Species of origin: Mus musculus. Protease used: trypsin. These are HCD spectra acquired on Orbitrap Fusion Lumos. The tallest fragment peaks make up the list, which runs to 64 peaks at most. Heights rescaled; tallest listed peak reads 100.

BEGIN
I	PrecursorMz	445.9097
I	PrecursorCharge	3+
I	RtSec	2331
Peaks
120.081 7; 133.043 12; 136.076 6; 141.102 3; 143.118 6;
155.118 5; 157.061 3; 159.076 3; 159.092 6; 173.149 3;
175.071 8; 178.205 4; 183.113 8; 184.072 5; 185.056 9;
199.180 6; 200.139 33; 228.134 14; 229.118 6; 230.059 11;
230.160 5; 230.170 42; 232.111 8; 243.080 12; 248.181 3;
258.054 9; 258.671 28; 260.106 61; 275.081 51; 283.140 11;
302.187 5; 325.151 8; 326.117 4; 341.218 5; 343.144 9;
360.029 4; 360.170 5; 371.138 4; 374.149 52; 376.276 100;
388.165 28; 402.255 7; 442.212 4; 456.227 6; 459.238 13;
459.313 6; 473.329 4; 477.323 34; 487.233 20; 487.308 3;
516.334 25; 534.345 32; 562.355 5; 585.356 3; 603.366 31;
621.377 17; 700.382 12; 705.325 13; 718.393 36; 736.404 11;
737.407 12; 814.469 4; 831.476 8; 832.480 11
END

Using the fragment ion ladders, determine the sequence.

From precursor m/z 445.9097 and charge 3+, the neutral mass comes to 1334.707 Da.

The y ions, taken from the C-terminus, build up from water plus a proton (19.018):
y1 376.276: +357.258 = K(+229.16)
y2 477.323: +101.047 = T
y3 534.345: +57.022 = G
y4 621.377: +87.032 = S
y5 736.404: +115.027 = D
End of the y ladder to MH+: 599.31 = an open gap

b-ion ladder, read starting at the N-terminus, from a single proton (1.007):
b2 260.106: +259.099 = possibly C(+57.02) + V, or M + Q (order not shown)
b3 374.149: +114.043 = N
b4 487.233: +113.084 = L/I

Across the two ladders, b 487.233 to the complement of y 736.404: 113.08 = L/I

Sequence with mass gaps: [gap 259.099]NLLDSGTK(tmt). Mass does not tell L from I, so L stands for either.

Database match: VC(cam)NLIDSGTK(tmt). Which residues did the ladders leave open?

- VC(cam): calculated 259.099, observed 259.099
The peptide's calculated mass is 1334.707 Da.

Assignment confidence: high
Peak assignments:
mz,ion
376.28,y1
260.11,b2
374.15,b3
275.08,C(cam)N internal
230.17,tag ion
718.39,y5-H2O
477.32,y2
200.14,NL-CO internal
534.35,y3
603.37,y4-H2O
258.67,y3-H2O++
388.17,C(cam)NL internal
516.33,y3-H2O
487.23,b4
621.38,y4
228.13,NL internal
459.24,a4
133.04,imm C(cam)
736.40,y5
831.48,y6-H2O
232.11,a2
459.31,y2-H2O
229.12,ID internal
341.22,NLI internal
302.19,y4-H2O++
230.16,y2-H2O++
159.08,GT internal